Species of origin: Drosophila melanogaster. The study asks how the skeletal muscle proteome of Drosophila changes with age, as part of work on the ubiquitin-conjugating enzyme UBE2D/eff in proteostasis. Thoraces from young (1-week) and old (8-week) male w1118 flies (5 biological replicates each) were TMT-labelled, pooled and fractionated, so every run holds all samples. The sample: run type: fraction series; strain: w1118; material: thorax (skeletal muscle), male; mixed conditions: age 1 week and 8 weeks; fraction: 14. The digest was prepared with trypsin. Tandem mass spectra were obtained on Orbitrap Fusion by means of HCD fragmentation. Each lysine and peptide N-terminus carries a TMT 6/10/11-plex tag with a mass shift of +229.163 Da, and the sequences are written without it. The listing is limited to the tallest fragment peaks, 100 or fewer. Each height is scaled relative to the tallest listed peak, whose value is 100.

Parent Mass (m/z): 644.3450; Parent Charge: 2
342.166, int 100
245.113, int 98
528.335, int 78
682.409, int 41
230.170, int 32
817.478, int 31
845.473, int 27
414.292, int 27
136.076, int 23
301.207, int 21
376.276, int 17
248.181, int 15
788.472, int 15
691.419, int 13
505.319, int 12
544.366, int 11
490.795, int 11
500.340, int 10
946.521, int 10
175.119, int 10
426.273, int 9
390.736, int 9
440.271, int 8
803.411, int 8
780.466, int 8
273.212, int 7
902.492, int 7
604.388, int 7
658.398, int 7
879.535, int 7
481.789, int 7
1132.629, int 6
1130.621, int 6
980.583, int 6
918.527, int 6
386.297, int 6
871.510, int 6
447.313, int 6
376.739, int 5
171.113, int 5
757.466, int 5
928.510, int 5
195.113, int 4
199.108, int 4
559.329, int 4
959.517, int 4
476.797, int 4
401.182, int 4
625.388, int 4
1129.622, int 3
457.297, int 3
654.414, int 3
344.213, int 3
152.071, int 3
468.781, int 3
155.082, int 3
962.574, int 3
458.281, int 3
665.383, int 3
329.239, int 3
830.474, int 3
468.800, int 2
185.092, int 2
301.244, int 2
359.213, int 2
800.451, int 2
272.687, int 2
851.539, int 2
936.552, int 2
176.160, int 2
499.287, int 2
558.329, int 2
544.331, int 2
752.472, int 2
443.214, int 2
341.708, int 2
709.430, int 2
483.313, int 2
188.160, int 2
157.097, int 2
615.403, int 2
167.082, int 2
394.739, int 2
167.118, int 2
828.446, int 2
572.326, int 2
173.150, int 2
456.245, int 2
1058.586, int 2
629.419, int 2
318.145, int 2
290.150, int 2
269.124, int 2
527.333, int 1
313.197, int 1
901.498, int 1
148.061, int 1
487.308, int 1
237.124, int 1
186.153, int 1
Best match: ALNPGYTPPE
Confidence: secure, 99%
Modifications: only the fixed ones | Elemental formula: C56[13C]4H91N12[15N]O18 | Intensity explained: 63% | Protein match: Membrane magnesium transporter (EMC5, Q9VJ25) | Species: Drosophila melanogaster
What each peak is: imm. Y 136.076, y1 148.061, internal PG 155.082, internal PP-CO 167.118, internal TP-CO 171.113, internal PP 195.113, internal TP 199.108, cleaved tag 230.170, y2 245.113, internal NPG 269.124, a1 273.212, b1 301.207, internal PGY 318.145, y3 342.166, a2 386.297, b2 414.292, y4 443.214, a3 500.340, b3 528.335, b4 625.388, a5 654.414, b5-NH3 665.383, b5 682.409, a6 817.478, b6-NH3 828.446, b6 845.473, a7 918.527, b7-H2O 928.510, b7 946.521
Probable co-eluting peptide: VETVVNIER/2 at m/z 644.38, with y1 175.119, b2 458.281, b3 559.329, b4 658.398, b5 757.466, y7 830.474, b6 871.510, y8 959.517